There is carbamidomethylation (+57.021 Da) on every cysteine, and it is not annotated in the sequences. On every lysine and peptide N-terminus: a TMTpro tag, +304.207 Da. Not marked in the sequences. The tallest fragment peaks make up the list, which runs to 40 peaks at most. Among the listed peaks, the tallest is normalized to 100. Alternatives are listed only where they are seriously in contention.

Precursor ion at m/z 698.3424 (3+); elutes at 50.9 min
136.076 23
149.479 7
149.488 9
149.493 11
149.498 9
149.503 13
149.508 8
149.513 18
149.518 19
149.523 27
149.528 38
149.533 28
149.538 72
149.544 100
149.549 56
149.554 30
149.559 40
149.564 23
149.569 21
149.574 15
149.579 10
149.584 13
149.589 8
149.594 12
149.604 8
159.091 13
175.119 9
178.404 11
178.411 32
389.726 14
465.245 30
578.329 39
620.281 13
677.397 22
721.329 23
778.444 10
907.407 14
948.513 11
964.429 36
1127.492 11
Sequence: CIVTSTYGWTANMER
Posterior probability: 0.99
Modifications: only the fixed ones | Chemical formula: C84[13C]7H142N22[15N]2O28S2 | Monoisotopic mass: 2092.0042 Da | Precursor mass error: +0.5 ppm | Cleavages seen: 10 of 14 | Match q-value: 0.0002 | Cleavage: one end was not made by the enzyme | Order not shown by the fragments: S5-T6, A11-E14
Assigned peaks:
136.076 23 Imm-Y
149.479 7 ?
149.488 9 ?
149.493 11 ?
149.498 9 ?
149.503 13 ?
149.508 8 ?
149.513 18 ?
149.518 19 ?
149.523 27 ?
149.528 38 ?
149.533 28 ?
149.538 72 ?
149.544 100 ?
149.549 56 ?
149.554 30 ?
149.559 40 ?
149.564 23 ?
149.569 21 ?
149.574 15 ?
149.579 10 ?
149.584 13 ?
149.589 8 ?
149.594 12 ?
149.604 8 ?
159.091 13 Imm-W
175.119 9 y1
178.404 11 ?
178.411 32 ?
389.726 14 ?
465.245 30 b1
578.329 39 b2
620.281 13 y5
677.397 22 b3
721.329 23 y6
778.444 10 b4
907.407 14 y7
948.513 11 b6-H2O
964.429 36 y8
1127.492 11 y9

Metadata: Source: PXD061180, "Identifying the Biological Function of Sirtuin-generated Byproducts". The analysed material came from Homo sapiens. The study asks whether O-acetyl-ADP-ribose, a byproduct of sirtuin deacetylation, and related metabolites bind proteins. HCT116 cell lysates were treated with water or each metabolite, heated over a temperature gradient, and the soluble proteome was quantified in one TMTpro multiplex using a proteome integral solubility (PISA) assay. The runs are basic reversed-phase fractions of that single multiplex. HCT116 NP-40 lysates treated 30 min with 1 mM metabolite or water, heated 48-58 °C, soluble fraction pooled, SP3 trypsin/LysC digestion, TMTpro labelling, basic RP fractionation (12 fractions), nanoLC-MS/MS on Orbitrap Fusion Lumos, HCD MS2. Sample conditions: strain: HCT116; material: cell lysate; extract: soluble fraction after 48-58 °C heat gradient; multiplexed treatments: water control, O-acetyl-ADP-ribose, ADP-ribose, nicotinamide, NAD, AMP (1 mM each). Proteolysis was carried out with trypsin. MS/MS on Orbitrap Fusion Lumos, fragmentation by HCD.